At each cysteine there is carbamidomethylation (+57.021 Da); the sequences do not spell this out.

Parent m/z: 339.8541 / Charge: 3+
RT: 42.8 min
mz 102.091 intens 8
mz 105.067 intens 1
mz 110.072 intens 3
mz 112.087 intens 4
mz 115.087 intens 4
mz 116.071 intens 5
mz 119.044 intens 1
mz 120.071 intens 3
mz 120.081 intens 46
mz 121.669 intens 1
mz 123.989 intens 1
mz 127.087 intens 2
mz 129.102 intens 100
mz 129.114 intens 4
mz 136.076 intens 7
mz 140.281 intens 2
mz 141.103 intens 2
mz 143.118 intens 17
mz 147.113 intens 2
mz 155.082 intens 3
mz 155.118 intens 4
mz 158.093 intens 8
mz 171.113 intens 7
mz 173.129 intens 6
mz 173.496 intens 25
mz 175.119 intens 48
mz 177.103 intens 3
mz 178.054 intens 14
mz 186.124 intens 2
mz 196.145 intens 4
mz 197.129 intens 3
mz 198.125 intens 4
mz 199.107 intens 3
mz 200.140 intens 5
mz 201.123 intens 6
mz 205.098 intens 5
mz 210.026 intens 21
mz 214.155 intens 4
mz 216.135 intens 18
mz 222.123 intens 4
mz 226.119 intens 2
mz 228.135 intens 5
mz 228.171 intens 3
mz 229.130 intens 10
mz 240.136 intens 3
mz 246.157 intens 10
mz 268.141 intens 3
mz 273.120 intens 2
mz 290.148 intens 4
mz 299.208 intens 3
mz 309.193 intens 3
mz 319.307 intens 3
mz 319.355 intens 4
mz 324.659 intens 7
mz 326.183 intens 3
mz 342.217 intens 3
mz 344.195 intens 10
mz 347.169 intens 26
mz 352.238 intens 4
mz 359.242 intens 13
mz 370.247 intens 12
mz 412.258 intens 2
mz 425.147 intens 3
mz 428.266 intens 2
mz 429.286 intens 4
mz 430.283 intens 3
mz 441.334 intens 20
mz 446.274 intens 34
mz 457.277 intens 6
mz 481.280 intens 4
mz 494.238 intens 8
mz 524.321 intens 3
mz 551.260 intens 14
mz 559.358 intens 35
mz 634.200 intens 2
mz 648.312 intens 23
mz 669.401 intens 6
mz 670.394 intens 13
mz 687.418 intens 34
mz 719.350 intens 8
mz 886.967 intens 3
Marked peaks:
mz,ion
175.119,y1 +R
290.148,y2 +D
347.169,y3 +G
494.238,y4 +F
551.260,y5 +G
648.312,y6 +P
324.659,y6(2+)
719.350,y7 +A
171.113,b2 +AV
299.208,b3 +K
370.247,b4 +A
524.321,b6 +PG
158.093,y1-NH3
273.120,y2-NH3
141.103,b3-H2O(2+)
352.238,b4-H2O
143.118,a2
226.119,internal APG
112.087,imm R-NH3
120.081,imm F
129.114,imm R
Best hit: AVKAPGFGDR 99%
Elemental formula: C45H72N14O13 | Theoretical neutral mass: 1016.5403 Da | Mass error: +0.1 ppm | Explained intensity: 33% | Backbone bonds with an ion: 8 of 9 | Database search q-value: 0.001 | Observed mass: 1016.540 Da | Termini: one end was not made by the enzyme | Order not fixed by the main ion series: A1-V2

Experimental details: Digestion protease: trypsin. Fragmented by HCD.